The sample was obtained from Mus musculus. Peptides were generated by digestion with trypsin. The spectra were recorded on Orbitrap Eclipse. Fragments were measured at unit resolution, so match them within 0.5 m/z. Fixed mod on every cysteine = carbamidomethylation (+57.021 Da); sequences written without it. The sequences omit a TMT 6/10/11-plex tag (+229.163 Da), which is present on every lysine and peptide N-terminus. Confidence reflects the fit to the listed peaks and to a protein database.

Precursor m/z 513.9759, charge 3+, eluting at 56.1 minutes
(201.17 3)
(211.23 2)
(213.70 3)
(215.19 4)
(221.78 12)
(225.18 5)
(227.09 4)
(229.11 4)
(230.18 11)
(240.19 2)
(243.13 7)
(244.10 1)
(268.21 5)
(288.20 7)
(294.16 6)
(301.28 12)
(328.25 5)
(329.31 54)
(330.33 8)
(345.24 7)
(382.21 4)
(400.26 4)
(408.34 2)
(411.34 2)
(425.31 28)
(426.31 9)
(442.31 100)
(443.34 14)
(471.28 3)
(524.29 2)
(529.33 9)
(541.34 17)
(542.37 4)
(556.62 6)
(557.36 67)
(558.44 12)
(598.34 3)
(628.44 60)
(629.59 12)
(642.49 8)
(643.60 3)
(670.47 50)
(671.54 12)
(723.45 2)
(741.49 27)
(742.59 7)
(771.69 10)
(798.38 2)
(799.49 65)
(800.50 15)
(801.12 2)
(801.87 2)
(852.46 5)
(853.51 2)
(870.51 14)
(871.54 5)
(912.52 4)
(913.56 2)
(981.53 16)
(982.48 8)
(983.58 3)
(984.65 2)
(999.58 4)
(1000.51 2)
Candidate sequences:
1. VPMLELSVPGIR | very high
Molecular formula: C67[13C]4H123N16[15N]O18S
Matched intensity: 83%
Bond coverage: 9 of 11
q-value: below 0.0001
Organism: Mus musculus
Measured neutral mass: 1538.906 Da
Peak assignments: y2 = 288.20; y3 = 345.24; y4 = 442.31; y4^2+ = 221.78; y5 = 541.34; y6 = 628.44; y7 = 741.49; y8 = 870.51; b1 = 329.31; b3 = 557.36; b4 = 670.47; b5 = 799.49; b6 = 912.52; b7 = 999.58; y3-17 = 328.25; y4-17 = 425.31; b7-18 = 981.53; a1 = 301.28; a3 = 529.33; a4 = 642.49; y4 iso1 = 443.34; y5 iso1 = 542.37; b3 iso1 = 558.44; y6 iso1 = 629.59; b4 iso1 = 671.54; y7 iso1 = 742.59; b5 iso1 = 800.50; y8 iso1 = 871.54; b6 iso1 = 913.56; b7-18 iso1 = 982.48; b7 iso1 = 1000.51